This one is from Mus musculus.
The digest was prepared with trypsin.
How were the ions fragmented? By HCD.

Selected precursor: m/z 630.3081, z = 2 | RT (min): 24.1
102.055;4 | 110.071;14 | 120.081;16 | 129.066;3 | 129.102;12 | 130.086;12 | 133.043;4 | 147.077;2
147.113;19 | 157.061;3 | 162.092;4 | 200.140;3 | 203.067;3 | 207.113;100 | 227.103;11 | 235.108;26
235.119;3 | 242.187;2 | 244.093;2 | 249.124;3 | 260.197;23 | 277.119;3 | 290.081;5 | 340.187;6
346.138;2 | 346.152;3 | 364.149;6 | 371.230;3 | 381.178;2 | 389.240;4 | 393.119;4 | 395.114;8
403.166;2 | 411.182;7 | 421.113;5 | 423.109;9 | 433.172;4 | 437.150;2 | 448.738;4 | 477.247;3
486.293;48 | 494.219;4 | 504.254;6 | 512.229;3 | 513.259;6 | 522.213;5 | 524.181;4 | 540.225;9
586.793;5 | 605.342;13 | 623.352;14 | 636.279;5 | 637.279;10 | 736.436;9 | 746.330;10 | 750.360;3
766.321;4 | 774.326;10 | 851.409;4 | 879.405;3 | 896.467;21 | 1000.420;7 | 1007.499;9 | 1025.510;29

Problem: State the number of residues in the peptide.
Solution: Number of residues: 10.

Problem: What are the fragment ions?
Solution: 147.113 is y1, 260.197 is y2, 389.240 is y3, 486.293 is y4, 623.352 is y5, 736.436 is y6, 896.467 is y7, 448.738 is y7^2, 1025.510 is y8, 513.259 is y8^2, 586.793 is y9^2, 235.108 is b2, 364.149 is b3, 524.181 is b4, 774.326 is b6, 1000.420 is b8, 129.102 is y1-H2O, 130.086 is y1-NH3, 242.187 is y2-H2O, 371.230 is y3-H2O, 605.342 is y5-H2O, 1007.499 is y8-H2O, 504.254 is y8-H2O^2, 346.138 is b3-H2O, 207.113 is a2, 746.330 is a6, 227.103 is internal PE, 235.119 is internal HP, 249.124 is internal FE-CO, 277.119 is internal FE, 290.081 is internal EC[Carbamidomethyl], 340.187 is internal PEI, 403.166 is internal EC[Carbamidomethyl]L, 411.182 is internal C[Carbamidomethyl]LH, 437.150 is internal FEC[Carbamidomethyl], 477.247 is internal LHPE, 540.225 is internal EC[Carbamidomethyl]LH, 102.055 is immonium E, 110.071 is immonium H, 120.081 is immonium F, 133.043 is immonium C(cam)

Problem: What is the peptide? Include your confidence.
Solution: SFEC[Carbamidomethyl]LHPEIK
Match confidence: 99%

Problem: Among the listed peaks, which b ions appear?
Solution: b2, b3, b4, b6 and b8.

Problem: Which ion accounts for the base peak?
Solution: m/z 207.113: a2, the first 2 residues (SF), charge 1+, minus CO.